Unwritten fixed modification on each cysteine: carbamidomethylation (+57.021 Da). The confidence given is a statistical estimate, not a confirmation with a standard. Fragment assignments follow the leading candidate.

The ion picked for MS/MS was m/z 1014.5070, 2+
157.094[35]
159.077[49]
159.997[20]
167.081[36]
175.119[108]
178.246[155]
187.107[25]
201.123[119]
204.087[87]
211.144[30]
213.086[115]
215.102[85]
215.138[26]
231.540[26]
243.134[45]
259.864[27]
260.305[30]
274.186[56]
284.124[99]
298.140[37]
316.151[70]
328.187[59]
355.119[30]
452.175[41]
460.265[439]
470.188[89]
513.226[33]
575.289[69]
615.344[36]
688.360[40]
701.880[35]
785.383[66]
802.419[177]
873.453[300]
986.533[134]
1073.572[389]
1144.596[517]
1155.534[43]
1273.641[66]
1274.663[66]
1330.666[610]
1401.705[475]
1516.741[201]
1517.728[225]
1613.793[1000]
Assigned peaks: 175.119 = y1 +R, 274.186 = y2 +V, 460.265 = y3 +W, 575.289 = y4 +D, 802.419 = y6 +NL, 873.453 = y7 +A, 986.533 = y8 +L, 1073.572 = y9 +S, 1144.596 = y10 +A, 1273.641 = y11 +E, 1330.666 = y12 +G, 1401.705 = y13 +A, 1516.741 = y14 +N[+0.9840], 1613.793 = y15 +P, 215.102 = b2 +VD, 328.187 = b3 +I, 1155.534 = b12, 785.383 = y6-17, 187.107 = a2, 159.077 = internal AS, 201.123 = internal IS, 213.086 = internal PN[+0.9840], 284.124 = internal PN[+0.9840]A, 298.140 = internal DIS-18, 316.151 = internal DIS, 470.188 = internal PN[+0.9840]AGE
Proposed sequence: VDISPN[+0.9840]AGEASLANLDWVR
Certainty: very high
Not ruled out: n/a
Modifications: deamidation on N6
Formula: C88H138N24O31
Calculated mass: 2026.9960 Da
Explained intensity: 84%
Bond coverage: 16 of 18
Protein: succinate dehydrogenase (g.20517, A0A1B6EZ12)
Neutral mass: 2026.999 Da

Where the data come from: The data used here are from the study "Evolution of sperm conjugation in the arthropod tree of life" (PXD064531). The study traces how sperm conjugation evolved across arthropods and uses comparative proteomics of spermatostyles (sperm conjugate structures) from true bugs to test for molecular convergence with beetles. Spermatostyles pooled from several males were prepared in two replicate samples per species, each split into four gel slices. Conditions of this sample: organism: Cuerna striata; material: spermatostyles (pooled from several males); extract: SDS-PAGE gel slice, in-gel tryptic digest; fraction: gel slice 3. Protease for the digest: trypsin. MS instrument: Orbitrap Fusion Lumos.